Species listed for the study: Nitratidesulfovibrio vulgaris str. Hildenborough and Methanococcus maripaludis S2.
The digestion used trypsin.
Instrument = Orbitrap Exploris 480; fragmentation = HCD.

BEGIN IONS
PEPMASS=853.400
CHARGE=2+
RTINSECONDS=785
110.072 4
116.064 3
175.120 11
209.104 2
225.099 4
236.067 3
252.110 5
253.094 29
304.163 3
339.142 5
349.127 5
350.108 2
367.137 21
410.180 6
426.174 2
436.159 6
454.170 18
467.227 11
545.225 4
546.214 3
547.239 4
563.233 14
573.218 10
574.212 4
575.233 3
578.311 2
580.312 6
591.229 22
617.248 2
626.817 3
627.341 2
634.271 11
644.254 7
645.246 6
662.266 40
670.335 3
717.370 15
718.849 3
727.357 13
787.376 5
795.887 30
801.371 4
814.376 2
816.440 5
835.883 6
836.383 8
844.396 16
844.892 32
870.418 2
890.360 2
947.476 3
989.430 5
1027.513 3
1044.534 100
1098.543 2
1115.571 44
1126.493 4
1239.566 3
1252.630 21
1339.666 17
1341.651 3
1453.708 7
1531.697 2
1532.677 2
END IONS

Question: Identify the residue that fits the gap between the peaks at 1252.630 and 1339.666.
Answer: The distance between the peaks is 87.036, which fits the residue mass of serine (S), 87.032.

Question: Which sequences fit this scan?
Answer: DHNSHAPMVHIYER [0.99]

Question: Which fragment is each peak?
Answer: 1044.534 is y8+, 1115.571 is y9+, 662.266 is b6+, 844.892 is parent-NH3++, 795.887 is y13++, 253.094 is b2+, 591.229 is b5+, 1252.630 is y10+, 367.137 is b3+, 454.170 is b4+, 1339.666 is y11+, 844.396 is parent-H2O++, 717.370 is y5+, 563.233 is a5+, 727.357 is y12++, 175.120 is y1+, 634.271 is a6+, 467.227 is y3+, 573.218 is b5-H2O+, 1453.708 is y12+, 644.254 is b6-H2O+, 580.312 is y4+, 645.246 is b6-NH3+, 410.180 is int NSHA, 436.159 is b4-H2O+, 252.110 is int HN, 787.376 is y13-NH3++, 349.127 is b3-H2O+, 339.142 is a3+, 816.440 is y6+, 989.430 is b9+, 110.072 is imm. H, 225.099 is a2+, 1126.493 is b10+, 1027.513 is y8-NH3+, 626.817 is y10++, 304.163 is y2+, 947.476 is y7+, 1239.566 is b11+, 718.849 is y12-NH3++, 670.335 is y11++, 890.360 is b8+, 578.311 is int PMVHI, 1098.543 is y9-NH3+, 426.174 is a4+, 209.104 is int HA, 350.108 is b3-NH3+

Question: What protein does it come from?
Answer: YfbU family protein (DVU_0227, Q72FI6, Nitratidesulfovibrio vulgaris), residues 130 to 143.